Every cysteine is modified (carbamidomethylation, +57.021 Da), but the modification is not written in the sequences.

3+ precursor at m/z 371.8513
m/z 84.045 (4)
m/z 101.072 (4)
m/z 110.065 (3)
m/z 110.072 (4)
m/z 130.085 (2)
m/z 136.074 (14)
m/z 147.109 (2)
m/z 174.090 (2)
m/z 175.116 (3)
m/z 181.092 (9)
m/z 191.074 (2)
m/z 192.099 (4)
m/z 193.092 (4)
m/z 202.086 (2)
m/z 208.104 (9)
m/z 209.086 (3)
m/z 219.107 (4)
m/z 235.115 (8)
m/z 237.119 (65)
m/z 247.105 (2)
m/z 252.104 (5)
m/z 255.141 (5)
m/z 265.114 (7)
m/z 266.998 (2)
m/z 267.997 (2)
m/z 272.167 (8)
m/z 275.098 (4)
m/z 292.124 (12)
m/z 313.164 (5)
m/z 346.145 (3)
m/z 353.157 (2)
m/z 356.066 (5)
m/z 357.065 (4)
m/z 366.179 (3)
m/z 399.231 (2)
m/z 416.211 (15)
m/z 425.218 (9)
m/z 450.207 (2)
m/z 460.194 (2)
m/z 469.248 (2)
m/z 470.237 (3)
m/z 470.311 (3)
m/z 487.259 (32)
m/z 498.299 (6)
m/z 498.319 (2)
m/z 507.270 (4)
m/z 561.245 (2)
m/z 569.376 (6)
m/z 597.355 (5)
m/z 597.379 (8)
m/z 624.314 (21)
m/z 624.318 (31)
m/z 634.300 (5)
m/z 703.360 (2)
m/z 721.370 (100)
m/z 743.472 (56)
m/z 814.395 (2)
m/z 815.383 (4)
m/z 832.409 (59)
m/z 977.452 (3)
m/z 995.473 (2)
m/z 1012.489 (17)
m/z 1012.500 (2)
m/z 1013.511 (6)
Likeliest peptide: TYQPHNTPR
Posterior probability: 99%
Cleavages seen: 7 of 8
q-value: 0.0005
Precursor neutral mass: 1112.532 Da
Fragment matches: y6 at 721.37, a2 at 237.12, y7-NH3 at 832.41, y4 at 487.26, y5 at 624.32, y7-H2O^2 at 416.21, imm(Y) at 136.07, y7^2 at 425.22, y2 at 272.17, b2 at 265.11, y2-NH3 at 255.14, imm(H) at 110.07, imm(Q) at 101.07, imm(Q-NH3) at 84.05, parent-NH3^3 at 366.18, y4-NH3 at 470.24, y1 at 175.12, b2-H2O at 247.11, y4-H2O at 469.25, y6-H2O at 703.36, y8-NH3 at 995.47, y8 at 1012.50, internal HNT at 353.16, internal PHNT at 450.21

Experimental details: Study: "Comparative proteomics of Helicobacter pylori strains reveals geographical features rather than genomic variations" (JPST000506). Conditions of this sample: organism: Helicobacter pylori. Digestion of the proteins employed trypsin.